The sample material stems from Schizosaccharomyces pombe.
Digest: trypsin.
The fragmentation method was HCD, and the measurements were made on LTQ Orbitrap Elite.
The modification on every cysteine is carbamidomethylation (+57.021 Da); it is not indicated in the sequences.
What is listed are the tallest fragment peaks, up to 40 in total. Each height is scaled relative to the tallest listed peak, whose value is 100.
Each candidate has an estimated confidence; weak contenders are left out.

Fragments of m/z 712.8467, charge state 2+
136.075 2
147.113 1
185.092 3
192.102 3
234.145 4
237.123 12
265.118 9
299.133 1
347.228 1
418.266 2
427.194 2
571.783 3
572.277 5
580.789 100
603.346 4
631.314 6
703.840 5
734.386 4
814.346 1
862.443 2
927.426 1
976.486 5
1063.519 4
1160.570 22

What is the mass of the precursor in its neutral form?
1423.679 Da, where the mass equals 2 times (m/z − 1.00728).

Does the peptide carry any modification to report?
No, nothing to report.

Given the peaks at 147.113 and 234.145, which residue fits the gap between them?
Subtraction gives 87.032, which matches the residue mass of serine (S) (87.032).

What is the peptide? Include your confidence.
YTPSNQMGQALSK (0.99)

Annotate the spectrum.
y1+ 147.113; y2+ 234.145; y3+ 347.228; y4+ 418.266; y6+ 603.346; y7+ 734.386; y8+ 862.443; y9+ 976.486; y10+ 1063.519; y11+ 1160.570; y11++ 580.789; y12++ 631.314; b2+ 265.118; y11-H2O++ 571.783; y11-NH3++ 572.277; a2+ 237.123; precursor-H2O++ 703.840; internal-PS 185.092; internal-PSN 299.133; internal-PSNQ 427.194; Y immonium 136.075

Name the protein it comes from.
Pre-mRNA-processing protein 45 (prp45, Q09882), residues 186 to 198.

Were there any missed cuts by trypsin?
Missed cleavages: none.

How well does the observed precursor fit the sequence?
Calculated m/z: 712.8456; error: +1.6 ppm.